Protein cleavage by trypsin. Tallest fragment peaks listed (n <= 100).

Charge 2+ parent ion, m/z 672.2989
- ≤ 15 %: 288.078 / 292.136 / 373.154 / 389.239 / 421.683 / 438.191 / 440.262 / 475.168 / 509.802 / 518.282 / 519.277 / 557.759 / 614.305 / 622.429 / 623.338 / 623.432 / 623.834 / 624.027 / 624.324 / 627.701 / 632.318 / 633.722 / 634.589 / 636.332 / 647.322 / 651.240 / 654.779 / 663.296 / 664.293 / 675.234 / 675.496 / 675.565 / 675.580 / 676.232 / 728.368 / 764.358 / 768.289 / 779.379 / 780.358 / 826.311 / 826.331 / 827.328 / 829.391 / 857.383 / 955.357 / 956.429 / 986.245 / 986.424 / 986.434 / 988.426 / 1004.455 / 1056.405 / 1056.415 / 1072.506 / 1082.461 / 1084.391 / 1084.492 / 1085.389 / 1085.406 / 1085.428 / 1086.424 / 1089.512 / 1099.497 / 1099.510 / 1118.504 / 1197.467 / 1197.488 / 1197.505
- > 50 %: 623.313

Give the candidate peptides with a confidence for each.
RIS(ph)EMEEELK
Confidence in the match: 99%
Other contenders: -

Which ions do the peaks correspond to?
y3 (389.239); y4 (518.282); precursor-H3PO4++ (623.313); y5 (647.322); precursor-H2O++ (663.296); b6 (826.311); b7-H3PO4 (857.383); b7 (955.357); b8-H3PO4 (986.424); y8-H2O (1056.405); b8 (1084.391); y9-H3PO4 (1089.512); b9-H3PO4 (1099.510); b9 (1197.488)

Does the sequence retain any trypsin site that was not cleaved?
The peptide has 1, after R1.

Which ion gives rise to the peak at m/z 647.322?
The peak at m/z 647.322 is the ion y5, which here means the last 5 residues (EEELK), charge 1+.